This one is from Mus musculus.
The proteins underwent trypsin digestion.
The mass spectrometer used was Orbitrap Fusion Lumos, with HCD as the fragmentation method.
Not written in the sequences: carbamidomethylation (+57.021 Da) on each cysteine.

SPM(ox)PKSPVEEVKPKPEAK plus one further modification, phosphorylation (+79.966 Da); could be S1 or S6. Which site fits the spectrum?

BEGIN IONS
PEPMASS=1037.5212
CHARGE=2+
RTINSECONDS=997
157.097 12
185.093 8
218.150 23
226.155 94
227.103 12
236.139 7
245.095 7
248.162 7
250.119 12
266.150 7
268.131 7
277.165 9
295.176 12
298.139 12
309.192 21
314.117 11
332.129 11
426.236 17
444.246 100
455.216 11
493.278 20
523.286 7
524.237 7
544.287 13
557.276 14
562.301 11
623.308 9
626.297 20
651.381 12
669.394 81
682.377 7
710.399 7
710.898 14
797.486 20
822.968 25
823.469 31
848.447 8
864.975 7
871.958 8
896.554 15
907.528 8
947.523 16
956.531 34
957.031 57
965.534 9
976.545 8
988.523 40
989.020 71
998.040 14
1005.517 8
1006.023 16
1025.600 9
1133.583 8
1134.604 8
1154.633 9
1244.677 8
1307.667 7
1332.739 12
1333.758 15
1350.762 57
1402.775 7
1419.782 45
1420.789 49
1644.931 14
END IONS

Placement on S6 fits b2 at 185.093, b3 at 332.129 and b5 at 557.276; placement on S1 does not. The site is S6, and the peptide is written SPM(ox)PKS(ph)PVEEVKPKPEAK.

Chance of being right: 99%
Ion assignments: 157.097 a2 | 185.093 b2 | 218.150 y2 | 226.155 internal PK | 227.103 internal PE | 245.095 internal PM(ox) | 268.131 b3-64 | 298.139 internal PEA | 314.117 b3-18 | 332.129 b3 | 426.236 y4-18 | 444.246 y4 | 455.216 internal PVEE | 493.278 b5-64 | 523.286 internal PKPEA | 557.276 b5 | 626.297 b6-98 | 651.381 y6-18 | 669.394 y6 | 682.377 internal PVEEVK | 710.399 y13-98(2+) | 797.486 y7 | 822.968 y15-98(2+) | 823.469 y15-98(2+) M+1 | 871.958 y15(2+) | 896.554 y8 | 988.523 parent-98(2+) | 989.020 parent-98(2+) M+1 | 1005.517 parent-64(2+) | 1006.023 parent-64(2+) M+1 | 1025.600 y9 | 1154.633 y10 | 1307.667 b12-98 | 1350.762 y12 | 1419.782 y13-98 | 1420.789 y13-98 M+1 | 1644.931 y15-98